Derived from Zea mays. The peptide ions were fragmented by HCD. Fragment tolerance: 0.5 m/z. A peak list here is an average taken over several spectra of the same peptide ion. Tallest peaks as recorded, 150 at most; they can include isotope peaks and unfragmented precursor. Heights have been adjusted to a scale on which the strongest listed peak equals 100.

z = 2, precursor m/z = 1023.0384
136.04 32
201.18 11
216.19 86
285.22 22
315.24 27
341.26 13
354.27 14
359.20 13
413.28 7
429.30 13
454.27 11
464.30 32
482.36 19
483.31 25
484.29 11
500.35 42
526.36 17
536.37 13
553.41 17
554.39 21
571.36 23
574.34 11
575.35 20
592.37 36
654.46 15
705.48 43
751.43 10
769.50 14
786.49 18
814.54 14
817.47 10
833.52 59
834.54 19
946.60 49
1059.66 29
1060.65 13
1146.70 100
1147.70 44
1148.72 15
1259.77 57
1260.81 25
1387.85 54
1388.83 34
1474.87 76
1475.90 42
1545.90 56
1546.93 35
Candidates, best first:
1. SQVNAASGAISLIQLQEGMK (high)
Modifications: none | Elemental formula: C86H149N25O30S | Calculated mass: 2044.0623 Da | Explained intensity: 83% | Cleavages seen: 14 of 19 | Order taken from the database: S1-Q2, G8-A9, E17-K20
Fragment annotation: 216.19 (b2) | 315.24 (b3) | 429.30 (b4) | 464.30 (y4) | 482.36 (b5-H2O) | 483.31 (b5-NH3) | 500.35 (b5) | 553.41 (b6-H2O) | 554.39 (b6-NH3) | 571.36 (b6) | 574.34 (y5-H2O) | 575.35 (y5-NH3) | 592.37 (y5) | 705.48 (y6) | 769.50 (b9-NH3) | 786.49 (b9) | 833.52 (y7) | 834.54 (y7 isotope) | 946.60 (y8) | 1059.66 (y9) | 1060.65 (y9 isotope) | 1146.70 (y10) | 1147.70 (y10 isotope) | 1259.77 (y11) | 1260.81 (y11 isotope) | 1387.85 (y13) | 1388.83 (y13 isotope) | 1474.87 (y14) | 1475.90 (y14 isotope) | 1545.90 (y15) | 1546.93 (y15 isotope)